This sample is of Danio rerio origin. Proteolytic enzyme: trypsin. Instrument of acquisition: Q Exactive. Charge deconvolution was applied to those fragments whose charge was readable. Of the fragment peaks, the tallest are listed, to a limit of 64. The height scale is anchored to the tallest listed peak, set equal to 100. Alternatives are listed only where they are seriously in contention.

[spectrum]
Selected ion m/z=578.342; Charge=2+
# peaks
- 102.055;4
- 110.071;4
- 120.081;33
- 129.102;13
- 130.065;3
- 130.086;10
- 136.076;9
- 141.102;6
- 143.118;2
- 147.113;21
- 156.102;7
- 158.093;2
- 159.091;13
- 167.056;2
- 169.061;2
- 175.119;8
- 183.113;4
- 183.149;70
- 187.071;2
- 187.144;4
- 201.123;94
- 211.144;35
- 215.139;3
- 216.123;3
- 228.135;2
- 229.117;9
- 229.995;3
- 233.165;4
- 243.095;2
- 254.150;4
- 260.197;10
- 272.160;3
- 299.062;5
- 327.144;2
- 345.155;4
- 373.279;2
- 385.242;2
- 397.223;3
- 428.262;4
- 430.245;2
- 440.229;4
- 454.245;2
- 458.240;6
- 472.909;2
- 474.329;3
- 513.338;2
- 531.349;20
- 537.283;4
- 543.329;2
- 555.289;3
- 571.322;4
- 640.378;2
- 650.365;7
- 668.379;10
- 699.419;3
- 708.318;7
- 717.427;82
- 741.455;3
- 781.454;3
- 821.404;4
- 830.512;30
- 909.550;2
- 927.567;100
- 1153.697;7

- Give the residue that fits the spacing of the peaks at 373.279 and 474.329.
  The two peaks differ by 101.050; this matches threonine (T), residue mass 101.048.

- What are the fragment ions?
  [(129.102, "y(1)-H2O"), (130.086, "y(1)-NH3"), (147.113, "y(1)"), (159.091, "imm(W)"), (183.149, "int(IP-CO)"), (187.144, "int(TL-CO)"), (201.123, "a(2)"), (211.144, "int(IP)"), (215.139, "int(TL)"), (229.117, "b(2)"), (254.150, "int(GTL-H2O)"), (260.197, "y(2)"), (272.160, "int(GTL)"), (327.144, "int(WGT-H2O)"), (345.155, "int(WGT)"), (373.279, "y(3)"), (385.242, "int(GTLI)"), (397.223, "int(PLW)"), (454.245, "int(PLWG)"), (458.240, "int(LWGT)"), (474.329, "y(4)"), (513.338, "y(5)-H2O"), (531.349, "y(5)"), (555.289, "int(PLWGT)"), (668.379, "int(PLWGTL)"), (699.419, "y(6)-H2O"), (717.427, "y(6)"), (830.512, "y(7)"), (909.550, "y(8)-H2O"), (927.567, "y(8)")]

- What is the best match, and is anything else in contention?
  1. DIPLWGTLIK	secure, 99%

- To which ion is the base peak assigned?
  Peak at m/z 927.567, assigned y(8): the last 8 residues (PLWGTLIK), charge 1+.

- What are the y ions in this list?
  y1, y2, y3, y4, y5, y6, y7 and y8.

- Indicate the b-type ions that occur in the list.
  b2.

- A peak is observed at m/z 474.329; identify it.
  The ion y(4) gives the peak at m/z 474.329; it corresponds to the last 4 residues (TLIK), charge 1+.